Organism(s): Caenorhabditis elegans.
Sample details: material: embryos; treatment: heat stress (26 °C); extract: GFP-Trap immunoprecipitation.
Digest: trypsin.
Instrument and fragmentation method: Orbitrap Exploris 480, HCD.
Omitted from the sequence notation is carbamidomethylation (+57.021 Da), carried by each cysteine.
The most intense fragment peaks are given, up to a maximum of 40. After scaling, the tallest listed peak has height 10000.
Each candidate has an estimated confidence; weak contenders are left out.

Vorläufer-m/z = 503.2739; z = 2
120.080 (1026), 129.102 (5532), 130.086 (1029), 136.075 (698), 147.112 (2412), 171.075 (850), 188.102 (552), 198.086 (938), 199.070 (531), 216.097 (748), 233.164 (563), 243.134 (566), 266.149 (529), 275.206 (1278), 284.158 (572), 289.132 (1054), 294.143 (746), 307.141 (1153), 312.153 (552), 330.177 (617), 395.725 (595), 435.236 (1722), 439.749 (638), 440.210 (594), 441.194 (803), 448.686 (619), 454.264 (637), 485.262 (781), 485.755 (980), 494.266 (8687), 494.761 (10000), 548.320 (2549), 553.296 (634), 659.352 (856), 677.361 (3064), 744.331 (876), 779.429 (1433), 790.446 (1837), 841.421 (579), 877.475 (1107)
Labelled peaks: y1 (147.112); y2 (275.206); y3 (435.236); y4 (548.320); y5 (677.361); y6 (790.446); y6^2 (395.725); y7 (877.475); b2 (216.097); y1-H2O (129.102); y1-NH3 (130.086); y4-NH3^2 (266.149); y5-H2O (659.352); y5-H2O^2 (330.177); b2-H2O (198.086); b2-NH3 (199.070); b3-NH3 (312.153); b4-H2O (440.210); b4-NH3 (441.194); b5-H2O (553.296); b7-H2O (841.421); a2 (188.102); precursor-H2O^2 (494.266); precursor-NH3^2 (494.761); internal-IE (243.134); internal-CK (289.132)
Candidates, best first:
* QSIELCKK [0.99]
Mods: only the fixed ones | Formula: C42H76N12O14S | Theoretical neutral mass: 1004.5325 Da | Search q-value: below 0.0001 | Protein: Probable clathrin heavy chain 1 (chc-1, P34574) | Location: 1525-1532 | Taxon: Caenorhabditis elegans | Order not fixed by the main ion series: none